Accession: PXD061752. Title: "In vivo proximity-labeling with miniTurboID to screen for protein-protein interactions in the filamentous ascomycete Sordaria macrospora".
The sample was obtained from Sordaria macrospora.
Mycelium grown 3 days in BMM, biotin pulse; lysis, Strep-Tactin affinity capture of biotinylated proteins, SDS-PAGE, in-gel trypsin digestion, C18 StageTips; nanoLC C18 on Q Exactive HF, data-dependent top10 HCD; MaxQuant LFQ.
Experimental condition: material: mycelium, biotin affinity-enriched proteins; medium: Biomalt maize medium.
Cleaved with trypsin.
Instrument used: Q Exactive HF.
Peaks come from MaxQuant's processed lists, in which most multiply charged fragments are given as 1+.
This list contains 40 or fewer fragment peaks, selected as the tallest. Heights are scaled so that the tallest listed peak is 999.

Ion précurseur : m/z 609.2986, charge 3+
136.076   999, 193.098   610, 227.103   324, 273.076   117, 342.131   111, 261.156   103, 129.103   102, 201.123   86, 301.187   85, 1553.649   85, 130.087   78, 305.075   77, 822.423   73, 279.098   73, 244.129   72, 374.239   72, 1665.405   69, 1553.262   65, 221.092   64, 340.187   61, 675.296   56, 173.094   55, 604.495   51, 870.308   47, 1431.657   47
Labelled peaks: y2 261.156, y3 374.239, y7 822.423, b2 221.092, b6 675.296, y1-H2O 129.103, y1-NH3 130.087, y2-NH3 244.129, a2 193.098, int PE 227.103, int YD 279.098, int PEI 340.187, int DPE 342.131, Imm-Y 136.076
Possible identities:
1) GYDPEITDIADYVLNK (90%)
Molecular formula: C82H124N18O29
Calculated monoisotopic mass: 1824.8782 Da
Backbone bonds with an ion: 5 of 15
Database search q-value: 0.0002
Source protein: 2-methylcitrate dehydratase (SMACR_01359, A0A8S8ZW27)
Protein positions: 80-95
Taxon: Sordaria macrospora
Observed mass: 1824.874 Da
Order not shown by the fragments: G1-Y2, D3-I6, T7-I9, A10-V13, N15-K16